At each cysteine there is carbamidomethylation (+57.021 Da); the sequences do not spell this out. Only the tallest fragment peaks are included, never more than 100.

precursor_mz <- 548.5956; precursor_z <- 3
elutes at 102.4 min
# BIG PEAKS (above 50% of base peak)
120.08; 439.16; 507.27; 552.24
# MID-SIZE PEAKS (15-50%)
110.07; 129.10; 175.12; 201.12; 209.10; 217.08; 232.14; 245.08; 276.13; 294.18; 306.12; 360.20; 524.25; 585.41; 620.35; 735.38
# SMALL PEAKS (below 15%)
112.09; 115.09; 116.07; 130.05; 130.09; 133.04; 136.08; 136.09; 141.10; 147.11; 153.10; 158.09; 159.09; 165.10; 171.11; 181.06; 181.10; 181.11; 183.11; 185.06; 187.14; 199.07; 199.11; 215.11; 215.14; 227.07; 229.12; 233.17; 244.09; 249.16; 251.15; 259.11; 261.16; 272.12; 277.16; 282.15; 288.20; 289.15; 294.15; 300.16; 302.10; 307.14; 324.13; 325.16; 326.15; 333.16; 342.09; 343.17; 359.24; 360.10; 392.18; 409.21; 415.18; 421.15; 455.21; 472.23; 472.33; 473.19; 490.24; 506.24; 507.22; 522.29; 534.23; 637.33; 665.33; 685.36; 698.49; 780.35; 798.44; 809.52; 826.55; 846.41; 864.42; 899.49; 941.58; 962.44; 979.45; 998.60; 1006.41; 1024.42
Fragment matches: {"y1 +R": 175.12, "y2 +G": 232.14, "y3 +Q": 360.20, "y4 +F": 507.27, "y5 +I": 620.35, "y6 +D": 735.38, "y7 +E": 864.42, "y8 +D": 979.45, "b2 +HA": 209.10, "b3 +D": 324.13, "b4 +D": 439.16, "b5 +I": 552.24, "b6 +L": 665.33, "b7 +D": 780.35, "b8^2 +E": 455.21, "b9 +D": 1024.42, "y1-NH3": 158.09, "y2-NH3": 215.11, "y3-NH3": 343.17, "y4-NH3": 490.24, "y7-H2O": 846.41, "b3-H2O": 306.12, "b4-H2O": 421.15, "b5-H2O": 534.23, "b9-H2O": 1006.41, "a2": 181.11, "a5": 524.25, "a6": 637.33, "internal DI-CO": 201.12, "internal DE-CO": 217.08, "internal DE-H2O": 227.07, "internal DI": 229.12, "internal IF-CO": 233.17, "internal DE": 245.08, "internal IF": 261.16, "internal FQ": 276.13, "internal ADD": 302.10, "internal FQG": 333.16, "internal DED-H2O": 342.09, "internal DED": 360.10, "internal ADDI": 415.18, "internal LDED": 473.19, "Imm-H": 110.07, "Imm-R-NH3": 112.09, "Imm-F": 120.08}
Peptide call: HADDILDEDIFQGR, firm, 99%
Modified residues: none
Formula: C70H106N20O26
Calculated mass: 1642.7587 Da
Mass error: +3.8 ppm
Share of listed intensity explained: 70%
Bonds covered: 12 of 13
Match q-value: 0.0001
From protein: Acyl-coenzyme A oxidase-like protein (Acoxl, Q9DBS4)
Neutral mass: 1642.765 Da
Residues the ladder does not order: H1-A2
Probable co-eluting peptide: TPTLYLDFK (2+, m/z 549.30): y1 147.11, b2 199.11, y2 294.18, b3 300.16, y3 409.21, y4 522.29, y5 685.36, y6 798.44, y7 899.49

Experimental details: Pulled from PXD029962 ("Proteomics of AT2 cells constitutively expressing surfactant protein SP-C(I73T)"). Sample species: Mus musculus. Recorded for this sample: strain: C57BL/6J; material: isolated lung alveolar type 2 cells; genotype: Sftpc I73T knock-in (I73T/CreERT). Cleavage enzyme: trypsin. MS instrument: Q Exactive HF | fragmentation: HCD.